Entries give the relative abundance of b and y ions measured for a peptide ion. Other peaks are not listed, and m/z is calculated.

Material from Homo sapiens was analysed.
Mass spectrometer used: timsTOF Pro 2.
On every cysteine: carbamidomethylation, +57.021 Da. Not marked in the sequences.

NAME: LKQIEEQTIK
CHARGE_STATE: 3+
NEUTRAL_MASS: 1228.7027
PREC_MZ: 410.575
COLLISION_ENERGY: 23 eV
|MZ|norm. int.|Annotation|
|:---|:---|:---|
|485.764|100.0|b8++|
|370.245|69.2|b3+|
|747.388|44.8|y6+|
|860.472|42.0|y7+|
|618.346|40.6|y5+|
|558.817|38.5|y9++|
|489.303|30.1|y4+|
|988.531|28.0|y8+|
|361.245|24.5|y3+|
|483.329|17.5|b4+|
|970.520|8.4|b8+|
|612.372|7.0|b5+|

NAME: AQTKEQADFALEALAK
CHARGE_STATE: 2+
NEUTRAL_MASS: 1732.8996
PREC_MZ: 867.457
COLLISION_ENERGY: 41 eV
|MZ|norm. int.|Annotation|
|:---|:---|:---|
|558.288|100.0|b5+|
|977.530|41.1|y9+|
|1534.811|40.3|y14+|
|644.398|35.5|y6+|
|1090.516|33.1|b10+|
|301.151|32.3|b3+|
|1305.668|31.4|y12+|
|1433.763|25.0|y13+|
|1203.600|23.4|b11+|
|1048.567|21.0|y10+|
|402.271|20.2|y4+|
|715.435|20.2|y7+|
|331.234|16.9|y3+|
|757.384|16.9|b7+|
|531.314|8.9|y5+|
|686.347|8.9|b6+|
|862.503|8.1|y8+|
|1176.626|8.1|y11+|

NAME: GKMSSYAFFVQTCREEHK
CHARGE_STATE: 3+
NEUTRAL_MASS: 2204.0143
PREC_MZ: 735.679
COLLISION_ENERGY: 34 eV
|MZ|norm. int.|Annotation|
|:---|:---|:---|
|284.172|100.0|y2+|
|901.420|91.3|y14++|
|944.936|90.2|y15++|
|491.228|80.4|b5+|
|1010.456|80.4|y16++|
|544.251|76.1|y8++|
|740.854|75.0|y11++|
|654.292|73.9|b6+|
|667.320|63.0|y10++|
|858.389|58.7|y6+|
|857.904|48.9|y13++|
|593.785|46.7|y9++|
|413.214|44.6|y3+|
|698.358|41.3|y5+|
|510.236|37.0|b9++|
|1019.466|37.0|b9+|
|480.222|31.5|y7++|
|317.164|29.3|b3+|
|404.196|27.2|b4+|
|725.329|27.2|b7+|
|776.372|27.2|y12++|
|1480.700|26.1|y11+|
|1186.563|21.7|y9+|
|961.432|16.3|b16++|
|959.436|12.0|y7+|
|1087.495|12.0|y8+|
|1029.962|10.9|b17++|
|1333.632|10.9|y10+|